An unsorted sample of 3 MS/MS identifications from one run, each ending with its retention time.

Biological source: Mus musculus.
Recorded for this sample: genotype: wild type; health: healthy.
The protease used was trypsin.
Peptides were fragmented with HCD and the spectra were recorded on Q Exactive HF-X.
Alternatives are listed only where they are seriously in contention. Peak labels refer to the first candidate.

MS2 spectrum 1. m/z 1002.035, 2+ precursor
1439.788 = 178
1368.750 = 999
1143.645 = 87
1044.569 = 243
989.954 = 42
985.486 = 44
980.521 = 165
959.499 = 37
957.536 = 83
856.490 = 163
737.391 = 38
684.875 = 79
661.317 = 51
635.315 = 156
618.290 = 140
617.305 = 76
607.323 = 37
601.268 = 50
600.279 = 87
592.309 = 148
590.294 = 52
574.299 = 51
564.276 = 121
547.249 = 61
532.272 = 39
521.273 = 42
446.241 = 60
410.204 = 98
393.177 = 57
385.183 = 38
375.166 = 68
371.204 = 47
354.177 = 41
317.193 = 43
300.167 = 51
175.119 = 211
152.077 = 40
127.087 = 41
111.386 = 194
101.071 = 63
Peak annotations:
- 101.071: imm. Q
- 175.119: y1
- 300.167: y3-NH3
- 317.193: y3
- 371.204: internal-QK[+43.0058]A
- 375.166: b3-H2O
- 393.177: b3
- 446.241: y4
- 547.249: b4-NH3
- 564.276: b4
- 574.299: b10++
- 607.323: a5
- 617.305: b5-H2O
- 618.290: b5-NH3
- 635.315: b5
- 684.875: y13++
- 856.490: y8
- 957.536: y9
- 959.499: b8
- 1044.569: y10
- 1143.645: y11
- 1368.750: y13
- 1439.788: y14
Hits:
#1 YTQK[+43.0058]APQVSTPTLVEAAR - 90%
RT: 71.9 min

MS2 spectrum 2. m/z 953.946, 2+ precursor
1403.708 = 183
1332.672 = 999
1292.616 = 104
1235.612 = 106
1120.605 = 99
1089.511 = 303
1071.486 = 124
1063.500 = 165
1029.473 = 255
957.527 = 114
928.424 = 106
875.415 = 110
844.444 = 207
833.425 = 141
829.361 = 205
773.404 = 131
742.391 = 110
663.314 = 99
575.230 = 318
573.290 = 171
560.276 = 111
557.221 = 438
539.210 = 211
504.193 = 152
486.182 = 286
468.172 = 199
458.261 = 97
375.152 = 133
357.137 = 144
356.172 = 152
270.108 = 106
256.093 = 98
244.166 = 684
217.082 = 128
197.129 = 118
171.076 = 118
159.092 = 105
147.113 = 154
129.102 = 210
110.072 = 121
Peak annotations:
- 129.102: y1-H2O
- 147.113: y1
- 217.082: b2
- 244.166: y2
- 256.093: b3-H2O
- 357.137: b4-H2O
- 375.152: b4
- 458.261: y4
- 486.182: b5-H2O
- 504.193: b5
- 557.221: b6-H2O
- 560.276: internal-PDYLA
- 573.290: y5
- 575.230: b6
- 773.404: y7
- 844.444: y8
- 957.527: y9
- 1235.612: y11
- 1332.672: y12
- 1403.708: y13
Hits:
#1 N[+0.9840]TGTEAPDYLATVDVDPK - 99%
RT: 85.6 min

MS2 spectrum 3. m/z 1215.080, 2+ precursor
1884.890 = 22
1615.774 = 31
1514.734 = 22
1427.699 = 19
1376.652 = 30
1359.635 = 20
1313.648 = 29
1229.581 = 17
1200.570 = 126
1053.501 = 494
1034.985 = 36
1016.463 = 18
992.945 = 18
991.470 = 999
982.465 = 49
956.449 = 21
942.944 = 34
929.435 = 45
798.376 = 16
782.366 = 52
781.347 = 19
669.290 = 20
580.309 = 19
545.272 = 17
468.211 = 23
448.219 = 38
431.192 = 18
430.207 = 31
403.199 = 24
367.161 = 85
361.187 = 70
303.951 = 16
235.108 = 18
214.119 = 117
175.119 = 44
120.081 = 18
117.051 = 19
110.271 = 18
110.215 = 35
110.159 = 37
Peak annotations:
- 120.081: imm. F
- 175.119: y1
- 214.119: b2
- 235.108: internal-FS
- 361.187: b3
- 367.161: internal-PPGD
- 403.199: internal-FPGT
- 430.207: b4-H2O
- 431.192: b4-NH3
- 448.219: b4
- 468.211: internal-PPGDT
- 545.272: b5
- 580.309: y4
- 781.347: y5-NH3
- 798.376: y5
- 942.944: y16++
- 956.449: y7
- 982.465: y17-H2O++
- 991.470: y17++
- 1034.985: y18++
- 1053.501: y8
- 1200.570: y9
- 1229.581: b12
- 1313.648: y10
- 1359.635: b13-NH3
- 1376.652: b13
- 1427.699: y11
- 1514.734: y12
- 1615.774: y13
- 1884.890: y16
Hits:
#1 VNFSPPGDTSNLFPGTW[+31.9898]YLER - 90%
RT: 104.3 min